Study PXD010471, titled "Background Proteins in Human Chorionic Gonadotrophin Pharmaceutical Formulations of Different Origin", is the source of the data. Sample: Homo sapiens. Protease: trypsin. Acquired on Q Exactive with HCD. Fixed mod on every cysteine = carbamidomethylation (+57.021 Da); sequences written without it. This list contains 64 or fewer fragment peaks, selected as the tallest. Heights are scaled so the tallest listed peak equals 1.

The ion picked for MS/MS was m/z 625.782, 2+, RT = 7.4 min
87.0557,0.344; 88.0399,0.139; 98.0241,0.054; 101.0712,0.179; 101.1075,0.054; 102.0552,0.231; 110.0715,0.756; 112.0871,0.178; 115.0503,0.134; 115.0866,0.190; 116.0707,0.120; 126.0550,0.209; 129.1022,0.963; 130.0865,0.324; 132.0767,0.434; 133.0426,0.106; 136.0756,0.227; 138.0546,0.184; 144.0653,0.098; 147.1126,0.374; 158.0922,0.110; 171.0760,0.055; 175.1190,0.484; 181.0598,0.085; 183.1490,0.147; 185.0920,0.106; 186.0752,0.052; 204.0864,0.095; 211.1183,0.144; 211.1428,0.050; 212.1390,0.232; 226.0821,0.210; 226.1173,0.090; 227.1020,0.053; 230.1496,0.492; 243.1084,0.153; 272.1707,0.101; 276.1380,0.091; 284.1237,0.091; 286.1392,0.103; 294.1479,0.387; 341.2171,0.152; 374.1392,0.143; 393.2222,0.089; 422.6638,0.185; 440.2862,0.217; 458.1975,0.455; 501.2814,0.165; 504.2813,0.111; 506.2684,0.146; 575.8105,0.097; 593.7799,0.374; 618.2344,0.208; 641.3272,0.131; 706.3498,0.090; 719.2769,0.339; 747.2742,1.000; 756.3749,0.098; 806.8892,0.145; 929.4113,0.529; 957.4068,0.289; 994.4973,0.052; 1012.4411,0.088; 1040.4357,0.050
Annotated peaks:
m/z 747.2742: b6
m/z 129.1022: y1-H2O
m/z 929.4113: a8
m/z 230.1496: y2-CH4SO
m/z 458.1975: b4
m/z 294.1479: y2
m/z 593.7799: parent-CH4SO^2+
m/z 147.1126: y1
m/z 719.2769: a6
m/z 130.0865: y1-NH3
m/z 957.4068: b8
m/z 102.0552: imm. E
m/z 440.2862: y4-CH4SO
m/z 618.2344: b5
m/z 422.6638: b7^2+
m/z 112.0871: imm. R-NH3
m/z 211.1183: b2-NH3
m/z 374.1392: b6^2+
m/z 88.0399: imm. D
m/z 504.2813: y4
m/z 133.0426: imm. C(cam)
m/z 276.1380: y2-H2O
m/z 101.1075: imm. K
Shortlist: {"ARDDCEPLM[Oxidation]K": "99%"}
Modifications: oxidation on M9
Molecular formula: C49H83N15O19S2
Calculated monoisotopic mass: 1249.5431 Da
Matched intensity: 53%
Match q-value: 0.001
Source protein: Secreted frizzled-related protein 4 (SFRP4, Q6FHJ7)
Protein positions: 104-113
Species: Homo sapiens
Observed mass: 1249.549 Da
Order taken from the database: A1-D4